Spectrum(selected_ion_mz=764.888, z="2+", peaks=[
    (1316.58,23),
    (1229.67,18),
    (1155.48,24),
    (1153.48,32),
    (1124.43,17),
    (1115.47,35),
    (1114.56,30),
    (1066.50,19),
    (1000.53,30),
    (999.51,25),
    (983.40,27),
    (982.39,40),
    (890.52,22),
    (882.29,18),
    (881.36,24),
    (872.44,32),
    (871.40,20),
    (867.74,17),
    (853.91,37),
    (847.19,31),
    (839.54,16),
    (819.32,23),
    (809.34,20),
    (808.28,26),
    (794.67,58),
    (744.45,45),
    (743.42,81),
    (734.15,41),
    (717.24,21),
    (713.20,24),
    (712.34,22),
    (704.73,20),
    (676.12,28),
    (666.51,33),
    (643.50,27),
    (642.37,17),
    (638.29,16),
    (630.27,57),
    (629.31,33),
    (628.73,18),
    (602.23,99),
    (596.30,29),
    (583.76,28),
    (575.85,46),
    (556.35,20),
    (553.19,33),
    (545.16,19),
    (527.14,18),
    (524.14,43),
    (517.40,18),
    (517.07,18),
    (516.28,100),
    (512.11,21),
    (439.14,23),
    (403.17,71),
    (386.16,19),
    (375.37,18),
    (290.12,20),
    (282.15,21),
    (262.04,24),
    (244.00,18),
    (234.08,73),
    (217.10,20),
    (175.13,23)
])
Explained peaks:
| m/z | ion |
|---|---|
| 175.13 | y(1) |
| 290.12 | y(2) |
| 403.17 | y(3) |
| 516.28 | y(4) |
| 629.31 | y(5) |
| 743.42 | y(6) |
| 871.40 | y(7) |
| 999.51 | y(8) |
| 1114.56 | y(9) |
| 386.16 | y(3)-NH3 |
| 512.11 | b(5)-H2O |
| 744.45 | y(6) M+1 |
Candidate peptides:
#1 VNSNDQQNILLDR [0.99]
PTMs: none
Molecular formula: C62H105N21O24
Calculated mass: 1527.7641 Da
Bonds covered: 9 of 12
Protein: Uncharacterized protein (Tery_3975, Q10XM4)
Residues: 34-46
Species: Trichodesmium erythraeum
Order taken from the database: V1-N4

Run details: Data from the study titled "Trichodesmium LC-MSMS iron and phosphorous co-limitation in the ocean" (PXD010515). Sample source (organism): Trichodesmium erythraeum IMS101. The sample: strain: IMS101. Digestion enzyme: trypsin. Data were collected on Orbitrap Fusion. MS2 resolution: low (0.5 m/z tolerance).